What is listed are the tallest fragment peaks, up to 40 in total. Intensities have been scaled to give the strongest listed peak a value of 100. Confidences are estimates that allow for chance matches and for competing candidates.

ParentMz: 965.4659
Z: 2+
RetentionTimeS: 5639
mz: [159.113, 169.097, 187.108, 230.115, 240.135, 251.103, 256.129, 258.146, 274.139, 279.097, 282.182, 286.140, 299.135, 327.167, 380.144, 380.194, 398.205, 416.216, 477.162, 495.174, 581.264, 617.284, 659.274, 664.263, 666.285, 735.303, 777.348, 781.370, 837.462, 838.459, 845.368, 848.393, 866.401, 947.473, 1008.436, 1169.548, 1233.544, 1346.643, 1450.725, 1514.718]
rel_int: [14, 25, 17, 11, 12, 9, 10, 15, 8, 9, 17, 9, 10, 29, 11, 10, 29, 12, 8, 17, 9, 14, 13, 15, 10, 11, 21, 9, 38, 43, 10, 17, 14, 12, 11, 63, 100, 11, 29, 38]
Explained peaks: y5 (659.27), y7 +SV (845.37), y8 +Y (1008.44), y10 +PQ (1233.54), y10++ (617.28), y11 +I (1346.64), y13 +PA (1514.72), b2 +SV (187.11), b3 +S (274.14), b5 +AA (416.22), y7-CH4SO (781.37), y10-CH4SO (1169.55), y13-CH4SO (1450.73), b2-H2O (169.10), b3-H2O (256.13), b4-H2O (327.17), b5-H2O (398.21), a2 (159.11), internal-SAA (230.12), internal-AAP (240.14), internal-YS (251.10), internal-VSA (258.15), internal-DY (279.10), internal-PAI (282.18)
Call: SVSAAPAIPQYSVSDYM[+15.9949]K
Match probability: 90%
Modifications: oxidation on M17 | Molecular formula: C85H132N20O29S | Calculated mass: 1928.9190 Da | Error: -0.9 ppm | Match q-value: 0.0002 | From protein: Mitochondrial phosphate carrier protein (MIR1, P23641) | Location: 2-19 | Measured neutral mass: 1928.917 Da | Residues whose order the peaks leave open: S1-V2, P6-A7, P9-Q10, S12-V13, S14-K18

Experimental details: Sample origin: Saccharomyces cerevisiae. The digestion used trypsin. MS/MS acquired on Orbitrap Exploris 480.